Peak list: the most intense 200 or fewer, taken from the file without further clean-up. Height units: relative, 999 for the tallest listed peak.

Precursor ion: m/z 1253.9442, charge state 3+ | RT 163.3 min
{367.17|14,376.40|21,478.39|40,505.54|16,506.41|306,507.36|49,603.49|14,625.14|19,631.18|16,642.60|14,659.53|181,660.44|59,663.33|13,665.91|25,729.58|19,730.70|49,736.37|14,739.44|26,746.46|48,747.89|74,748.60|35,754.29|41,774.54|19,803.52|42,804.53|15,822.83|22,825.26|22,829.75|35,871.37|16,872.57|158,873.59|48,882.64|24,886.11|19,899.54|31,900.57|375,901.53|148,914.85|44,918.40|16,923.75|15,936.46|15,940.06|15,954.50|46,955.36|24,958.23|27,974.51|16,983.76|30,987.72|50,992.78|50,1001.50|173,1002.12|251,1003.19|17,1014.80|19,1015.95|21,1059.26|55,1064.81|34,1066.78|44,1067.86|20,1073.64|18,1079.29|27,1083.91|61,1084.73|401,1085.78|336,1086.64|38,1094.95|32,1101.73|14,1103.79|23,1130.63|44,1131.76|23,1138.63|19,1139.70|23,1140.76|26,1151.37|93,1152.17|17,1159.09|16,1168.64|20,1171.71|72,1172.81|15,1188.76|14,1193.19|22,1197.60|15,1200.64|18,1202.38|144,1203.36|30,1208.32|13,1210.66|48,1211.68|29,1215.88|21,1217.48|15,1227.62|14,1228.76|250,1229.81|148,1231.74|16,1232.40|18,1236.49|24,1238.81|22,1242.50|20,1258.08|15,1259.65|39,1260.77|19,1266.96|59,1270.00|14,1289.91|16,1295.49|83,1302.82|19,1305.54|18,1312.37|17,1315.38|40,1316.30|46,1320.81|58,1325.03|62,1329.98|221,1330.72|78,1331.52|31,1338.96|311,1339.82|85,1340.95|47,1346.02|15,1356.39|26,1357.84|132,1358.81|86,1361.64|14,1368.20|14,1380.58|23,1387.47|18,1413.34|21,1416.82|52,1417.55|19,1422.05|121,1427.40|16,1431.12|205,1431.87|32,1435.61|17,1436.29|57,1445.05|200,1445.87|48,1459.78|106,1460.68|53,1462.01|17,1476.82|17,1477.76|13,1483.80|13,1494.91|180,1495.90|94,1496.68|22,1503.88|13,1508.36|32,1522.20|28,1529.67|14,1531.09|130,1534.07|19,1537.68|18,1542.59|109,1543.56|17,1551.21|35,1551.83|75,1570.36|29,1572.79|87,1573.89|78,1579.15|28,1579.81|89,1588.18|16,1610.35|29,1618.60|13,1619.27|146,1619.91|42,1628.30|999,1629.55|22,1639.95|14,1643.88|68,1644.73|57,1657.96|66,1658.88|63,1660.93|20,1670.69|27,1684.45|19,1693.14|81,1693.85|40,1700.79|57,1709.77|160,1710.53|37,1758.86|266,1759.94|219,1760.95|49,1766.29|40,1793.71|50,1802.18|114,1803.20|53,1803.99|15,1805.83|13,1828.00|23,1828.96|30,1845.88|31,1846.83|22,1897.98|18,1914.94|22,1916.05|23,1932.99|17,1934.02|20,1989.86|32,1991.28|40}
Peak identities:
376.40 y1
659.53 y3
746.46 y4
803.52 y5
900.57 y6
987.72 y7
1084.73 y8
1171.71 y9
1228.76 y10
1357.84 y11
1494.91 y12
1657.96 y13
1828.00 y15
1059.26 y18++
1151.37 y20++
1215.88 y21++
1445.05 y25++
1531.09 y27++
1709.77 y30++
506.41 b2
872.57 b6
1130.63 b8
1259.65 b9
1330.72 b10
1459.78 b11
1572.79 b12
1643.88 b13
1758.86 b14
1845.88 b15
1202.38 b20++
1295.49 b22++
1338.96 b23++
1431.12 b25++
1693.14 b30++
882.64 y6-H2O
1329.98 b23-H2O++
1542.59 b28-H2O++
478.39 a2
1001.50 y17++ or b7
507.36 b2 iso1
660.44 y3 iso1
804.53 y5 iso1
873.59 b6 iso1
901.53 y6 iso1
1085.78 y8 iso1
1131.76 b8 iso1
1172.81 y9 iso1
1229.81 y10 iso1
1260.77 b9 iso1
1358.81 y11 iso1
1460.68 b11 iso1
1495.90 y12 iso1
1573.89 b12 iso1
1644.73 b13 iso1
1658.88 y13 iso1
1759.94 b14 iso1
1828.96 y15 iso1
1846.83 b15 iso1
Peptide call: (tmt)-LYPPGDEEEAELADSSGLYHEGSPSPGSPWK(tmt)
Assignment confidence: confident, 99%
Calculated monoisotopic mass: 3758.7994 Da | Mass error: +3.0 ppm | Share of listed intensity explained: 55% | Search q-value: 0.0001 | Species: Homo sapiens | Observed mass: 3758.811 Da

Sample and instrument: Taxon: Homo sapiens. Sample conditions: run type: fraction series; strain: Jurkat; material: cells; health: T-cell acute lymphoblastic leukemia cell line; time: 4 hours; tmt channels: vehicle (DMSO) x3, ALV1 1 µM, ALV2 1 µM; fraction: 17. The digesting enzyme was trypsin. Run on Orbitrap Fusion Lumos, fragmented with CID. Fragment tolerance: 0.5 m/z.